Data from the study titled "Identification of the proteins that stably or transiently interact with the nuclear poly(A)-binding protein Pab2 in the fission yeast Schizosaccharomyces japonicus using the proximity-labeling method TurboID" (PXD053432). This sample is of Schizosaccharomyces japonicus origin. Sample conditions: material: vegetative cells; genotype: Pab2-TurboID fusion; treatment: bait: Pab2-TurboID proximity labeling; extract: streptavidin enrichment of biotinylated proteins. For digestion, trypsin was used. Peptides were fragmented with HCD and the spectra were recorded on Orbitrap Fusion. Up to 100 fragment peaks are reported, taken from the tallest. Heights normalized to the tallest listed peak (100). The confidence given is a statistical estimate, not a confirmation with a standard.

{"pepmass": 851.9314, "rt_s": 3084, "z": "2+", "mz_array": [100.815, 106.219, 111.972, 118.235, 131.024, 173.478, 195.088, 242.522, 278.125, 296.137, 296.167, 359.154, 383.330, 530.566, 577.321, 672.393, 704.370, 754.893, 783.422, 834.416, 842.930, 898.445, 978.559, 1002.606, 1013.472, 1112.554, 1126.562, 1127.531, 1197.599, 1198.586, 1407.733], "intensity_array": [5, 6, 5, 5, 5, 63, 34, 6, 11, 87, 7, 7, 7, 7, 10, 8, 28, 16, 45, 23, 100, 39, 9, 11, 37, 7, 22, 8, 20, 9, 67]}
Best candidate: GHTPLAIDN[+0.9840]GFSGFLR
How sure: probable
Modifications: deamidation on N9
Chemical formula: C77H115N21O23
Theoretical neutral mass: 1701.8475 Da
Precursor error: +0.5 ppm
Share of listed intensity explained: 71%
Backbone bonds with an ion: 7 of 15
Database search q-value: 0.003
Observed mass: 1701.848 Da
Order taken from the database: G1-H2, P4-L5, G10-R16
Peak annotations: 842.930 is p-H2O(2+), 296.137 is b3, 1407.733 is y13, 783.422 is y7, 898.445 is y8, 1013.472 is y9, 195.088 is b2, 704.370 is y13(2+), 1126.562 is y10, 1197.599 is y11, 754.893 is y14(2+), 278.125 is b3-H2O